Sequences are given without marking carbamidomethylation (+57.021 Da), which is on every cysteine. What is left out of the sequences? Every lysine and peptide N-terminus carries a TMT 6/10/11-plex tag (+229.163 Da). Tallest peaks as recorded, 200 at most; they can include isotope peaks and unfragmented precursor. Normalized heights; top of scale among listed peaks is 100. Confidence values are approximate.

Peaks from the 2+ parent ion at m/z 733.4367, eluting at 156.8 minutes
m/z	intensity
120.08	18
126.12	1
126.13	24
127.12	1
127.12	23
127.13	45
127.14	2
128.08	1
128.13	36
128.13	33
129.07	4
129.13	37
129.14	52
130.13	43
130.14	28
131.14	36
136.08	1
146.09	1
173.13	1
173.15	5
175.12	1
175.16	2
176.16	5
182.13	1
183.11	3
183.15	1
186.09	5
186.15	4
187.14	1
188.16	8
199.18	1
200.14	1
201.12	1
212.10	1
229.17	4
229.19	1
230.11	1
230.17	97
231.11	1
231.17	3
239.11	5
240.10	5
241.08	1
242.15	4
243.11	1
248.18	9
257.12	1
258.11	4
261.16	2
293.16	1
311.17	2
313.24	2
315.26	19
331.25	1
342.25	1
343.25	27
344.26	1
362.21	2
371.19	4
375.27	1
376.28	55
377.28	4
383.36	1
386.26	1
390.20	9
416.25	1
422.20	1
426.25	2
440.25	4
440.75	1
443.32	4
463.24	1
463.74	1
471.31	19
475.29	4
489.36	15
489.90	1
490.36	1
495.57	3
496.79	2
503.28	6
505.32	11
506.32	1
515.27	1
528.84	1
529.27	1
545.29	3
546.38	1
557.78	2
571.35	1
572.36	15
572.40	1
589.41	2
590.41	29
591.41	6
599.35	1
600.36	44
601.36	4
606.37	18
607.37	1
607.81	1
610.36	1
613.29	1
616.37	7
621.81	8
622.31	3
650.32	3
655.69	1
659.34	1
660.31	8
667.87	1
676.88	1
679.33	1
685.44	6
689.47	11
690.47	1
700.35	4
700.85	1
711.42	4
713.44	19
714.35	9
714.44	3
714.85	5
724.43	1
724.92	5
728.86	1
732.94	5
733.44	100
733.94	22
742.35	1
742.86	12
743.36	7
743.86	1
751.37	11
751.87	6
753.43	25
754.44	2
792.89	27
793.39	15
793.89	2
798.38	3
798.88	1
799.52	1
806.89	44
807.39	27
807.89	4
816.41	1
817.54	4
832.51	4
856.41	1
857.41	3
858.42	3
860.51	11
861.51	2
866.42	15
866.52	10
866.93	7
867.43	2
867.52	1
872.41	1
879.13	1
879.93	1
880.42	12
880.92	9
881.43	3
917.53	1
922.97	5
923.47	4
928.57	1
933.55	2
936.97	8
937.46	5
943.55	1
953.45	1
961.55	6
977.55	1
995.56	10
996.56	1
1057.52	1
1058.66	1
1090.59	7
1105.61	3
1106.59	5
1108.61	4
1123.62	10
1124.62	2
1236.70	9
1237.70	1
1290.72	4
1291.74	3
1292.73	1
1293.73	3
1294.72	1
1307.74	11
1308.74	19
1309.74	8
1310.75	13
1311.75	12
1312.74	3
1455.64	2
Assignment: LQEIFTEK (prob. 99%)
Precursor error: -0.4 ppm
Bond coverage: 7 of 7
Protein match: Syntaxin-18 (STX18, Q9P2W9)
Position in protein: 266-273
Species: Homo sapiens
Precursor neutral mass: 1464.859 Da
Peaks accounted for: 733.44 [precursor++], 230.17 [tag ion], 376.28 [y(1)], 129.14 [reporter ion], 127.13 [reporter ion], 600.36 [b(3)], 130.13 [reporter ion], 129.13 [reporter ion], 131.14 [reporter ion], 128.13 [reporter ion], 128.13 [reporter ion], 130.14 [reporter ion], 343.25 [b(1)], 753.43 [y(4)], 126.13 [reporter ion], 127.12 [reporter ion], 733.94 [precursor++ iso1], 471.31 [b(2)], 713.44 [b(4)], 315.26 [a(1)], 120.08 [imm F], 606.37 [y(3)], 572.36 [a(3)], 860.51 [b(5)], 505.32 [y(2)], 995.56 [y(6)], 866.52 [y(5)], 1123.62 [y(7)], 390.20 [internal-EIF], 1090.59 [b(7)], 961.55 [b(6)], 685.44 [a(4)], 724.92 [precursor-NH3++], 1106.59 [y(7)-NH3], 601.36 [b(3) iso1], 832.51 [a(5)], 377.28 [y(1) iso1], 371.19 [internal-QEI], 443.32 [a(2)], 231.17 [tag ion iso1], 1105.61 [y(7)-H2O], 714.44 [b(4) iso1], 362.21 [internal-IFT], 861.51 [b(5) iso1], 127.14 [reporter ion], 754.44 [y(4) iso1], 1124.62 [y(7) iso1], 867.52 [y(5) iso1], 977.55 [y(6)-H2O], 943.55 [b(6)-H2O], 607.37 [y(3) iso1], 506.32 [y(2) iso1], 344.26 [b(1) iso1], 724.43 [precursor-H2O++], 996.56 [y(6) iso1], 126.12 [reporter ion], 127.12 [reporter ion]

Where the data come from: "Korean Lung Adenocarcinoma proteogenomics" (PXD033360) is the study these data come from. The sample is from Homo sapiens. Recorded for this sample: material: lung tissue; clinical group: never-smoker lung adenocarcinoma without EGFR or ALK alteration; extract: tryptic peptides, high-pH reversed-phase fraction, global proteome; fraction: 8. The digesting enzyme was trypsin. Acquisition details: instrument Q Exactive, fragmentation HCD.